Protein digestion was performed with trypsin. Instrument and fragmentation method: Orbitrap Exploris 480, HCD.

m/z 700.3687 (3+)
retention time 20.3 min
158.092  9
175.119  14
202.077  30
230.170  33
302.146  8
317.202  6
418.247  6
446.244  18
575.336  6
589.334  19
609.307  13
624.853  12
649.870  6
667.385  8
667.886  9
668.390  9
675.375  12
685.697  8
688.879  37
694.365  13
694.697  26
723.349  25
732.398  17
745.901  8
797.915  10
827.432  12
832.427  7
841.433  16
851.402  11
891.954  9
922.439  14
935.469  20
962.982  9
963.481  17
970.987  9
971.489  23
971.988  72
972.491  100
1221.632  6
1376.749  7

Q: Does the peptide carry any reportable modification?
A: Yes, this peptide has a TMT 6/10/11-plex tag on the N-terminus and a TMT 6/10/11-plex tag on K6.

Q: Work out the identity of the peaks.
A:
175.119,y1 +R
851.402,y8
922.439,y9 +A
1376.749,y11 +PK[+229.1629]
688.879,y11^2
745.901,y12^2 +N
827.432,y13^2 +Y
891.954,y14^2 +E
317.202,b1 +[+229.1629]-S
446.244,b2 +E
609.307,b3 +Y
723.349,b4 +N
589.334,b6^2 +PK[+229.1629]
624.853,b7^2 +A
675.375,b8^2 +T
732.398,b9^2 +N
797.915,b10^2 +M
841.433,b11^2 +S
158.092,y1-NH3
302.146,y3-NH3
832.427,b11-H2O^2
694.365,parent-H2O^3
694.697,parent-NH3^3
230.170,whole tag

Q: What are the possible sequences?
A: [+229.1629]-SEYNPK[+229.1629]ATNMSVSGR (0.99)

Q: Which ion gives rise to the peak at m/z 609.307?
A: The ion b3 gives the peak at m/z 609.307; it corresponds to the first 3 residues (SEY), charge 1+.